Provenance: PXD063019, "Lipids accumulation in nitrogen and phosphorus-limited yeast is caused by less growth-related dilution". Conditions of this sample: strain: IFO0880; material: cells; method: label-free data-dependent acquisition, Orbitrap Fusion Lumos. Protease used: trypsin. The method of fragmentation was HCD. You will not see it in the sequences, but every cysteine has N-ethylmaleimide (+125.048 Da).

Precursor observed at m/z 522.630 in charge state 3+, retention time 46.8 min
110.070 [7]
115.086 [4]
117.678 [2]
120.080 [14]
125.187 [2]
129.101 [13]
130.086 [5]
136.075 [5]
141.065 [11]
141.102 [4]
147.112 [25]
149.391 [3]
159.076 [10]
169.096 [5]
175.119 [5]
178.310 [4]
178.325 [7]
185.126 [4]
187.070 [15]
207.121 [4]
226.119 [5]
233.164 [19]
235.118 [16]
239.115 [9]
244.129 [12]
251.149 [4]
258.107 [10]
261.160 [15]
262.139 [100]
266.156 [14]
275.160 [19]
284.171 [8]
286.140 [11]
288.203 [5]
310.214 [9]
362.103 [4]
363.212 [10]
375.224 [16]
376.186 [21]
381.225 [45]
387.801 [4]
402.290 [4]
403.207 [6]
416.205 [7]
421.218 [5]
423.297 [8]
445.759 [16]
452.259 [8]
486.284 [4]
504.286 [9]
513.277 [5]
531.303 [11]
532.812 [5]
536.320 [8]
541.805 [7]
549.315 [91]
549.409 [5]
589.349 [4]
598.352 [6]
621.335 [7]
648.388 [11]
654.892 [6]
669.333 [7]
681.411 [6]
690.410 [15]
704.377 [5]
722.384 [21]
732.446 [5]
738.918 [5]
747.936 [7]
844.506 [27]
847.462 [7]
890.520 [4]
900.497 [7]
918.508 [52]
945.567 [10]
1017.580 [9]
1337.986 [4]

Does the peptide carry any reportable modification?
No, none.

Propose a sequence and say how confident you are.
ADALLHTPVVPAPHK (confident)

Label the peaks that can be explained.
110.070 = Imm-H, 129.101 = y(1)-H2O, 130.086 = y(1)-NH3, 141.102 = int(PA-CO), 147.112 = y(1), 159.076 = a(2), 169.096 = int(PA), 187.070 = b(2), 235.118 = int(PH), 239.115 = int(HT), 251.149 = int(LH), 258.107 = b(3), 275.160 = y(5)++, 284.171 = y(2), 363.212 = y(3)-H2O, 381.225 = y(3), 403.207 = int(PAPH), 452.259 = y(4), 532.812 = y(10)-H2O++, 541.805 = y(10)++, 549.315 = y(5), 589.349 = y(11)-H2O++, 598.352 = y(11)++, 621.335 = b(6), 648.388 = y(6), 654.892 = y(12)++, 681.411 = y(13)-H2O++, 690.410 = y(13)++, 704.377 = b(7)-H2O, 722.384 = b(7), 738.918 = y(14)-H2O++, 747.936 = y(14)++, 844.506 = y(8), 900.497 = b(9)-H2O, 918.508 = b(9), 945.567 = y(9), 1017.580 = b(10)

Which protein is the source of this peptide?
Elongation factor Ts, mitochondrial (FGENESH: predicted gene_17.84, A0A0K3CS77, Rhodotorula toruloides), residues 170 to 184 (other genes whose proteins hold it: 1).

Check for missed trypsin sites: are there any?
Count: 0.

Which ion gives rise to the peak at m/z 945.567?
The peak at m/z 945.567 is assigned to y(9), which represents the last 9 residues (TPVVPAPHK), charge 1+.